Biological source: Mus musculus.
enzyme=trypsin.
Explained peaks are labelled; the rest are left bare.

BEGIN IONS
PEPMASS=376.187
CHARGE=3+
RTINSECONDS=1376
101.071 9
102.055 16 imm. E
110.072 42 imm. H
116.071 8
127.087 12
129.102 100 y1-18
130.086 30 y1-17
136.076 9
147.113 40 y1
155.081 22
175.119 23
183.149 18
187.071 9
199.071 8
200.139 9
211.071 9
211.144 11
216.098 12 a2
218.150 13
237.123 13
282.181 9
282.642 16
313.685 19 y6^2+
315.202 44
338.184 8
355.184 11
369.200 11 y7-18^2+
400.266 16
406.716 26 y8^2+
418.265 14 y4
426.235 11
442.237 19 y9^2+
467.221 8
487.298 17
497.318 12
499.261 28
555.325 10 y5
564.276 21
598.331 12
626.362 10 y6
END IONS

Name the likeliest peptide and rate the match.
* NEAGEAHASIK [99%]

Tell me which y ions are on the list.
y1, y4, y5, y6, y8 and y9.

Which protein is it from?
Myosin-binding protein C, slow-type (Mybpc1, A0A571BEN1), residues 590 to 600.

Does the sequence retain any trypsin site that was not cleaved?
No site was missed.

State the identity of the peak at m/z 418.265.
You are looking at y4 at m/z 418.265, which corresponds to the last 4 residues (ASIK), charge 1+.